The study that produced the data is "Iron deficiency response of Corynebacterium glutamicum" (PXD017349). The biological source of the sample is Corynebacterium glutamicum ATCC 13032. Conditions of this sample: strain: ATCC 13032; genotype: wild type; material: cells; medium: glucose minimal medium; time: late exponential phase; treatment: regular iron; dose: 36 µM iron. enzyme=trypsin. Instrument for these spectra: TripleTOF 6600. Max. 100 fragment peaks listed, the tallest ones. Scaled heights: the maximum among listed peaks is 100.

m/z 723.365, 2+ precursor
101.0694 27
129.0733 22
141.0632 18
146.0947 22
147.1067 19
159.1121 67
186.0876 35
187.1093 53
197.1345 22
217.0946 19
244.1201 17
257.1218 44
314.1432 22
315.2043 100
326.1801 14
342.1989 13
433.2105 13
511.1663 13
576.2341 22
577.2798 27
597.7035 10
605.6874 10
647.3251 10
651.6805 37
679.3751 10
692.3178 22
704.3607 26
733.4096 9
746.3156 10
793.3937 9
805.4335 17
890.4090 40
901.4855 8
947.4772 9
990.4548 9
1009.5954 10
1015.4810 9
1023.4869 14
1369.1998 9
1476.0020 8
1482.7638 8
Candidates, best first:
1. SVAGQLPTDFDPAK (prob. 0.90)
PTMs: none; Formula: C64H100N16O22; Calculated monoisotopic mass: 1444.7198 Da; Explained intensity: 37%; Cleavages seen: 4 of 13; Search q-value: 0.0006; From protein: 3-oxoacyl-(Acyl-carrier-protein) synthase (Cgl0836, Q8NS46); Position in protein: 2499-2512; Taxon: Corynebacterium glutamicum; Precursor neutral mass: 1444.715 Da; Residues the ladder does not order: S1-V2, A3-L6, P7-T8, D9-D11, P12-K14
Peak assignments:
  315.2043 y(3)+
  159.1121 a(2)+
  187.1093 b(2)+
  890.4090 y(8)+
  101.0694 immonium Q
  576.2341 internal PTDFD
  692.3178 y(6)+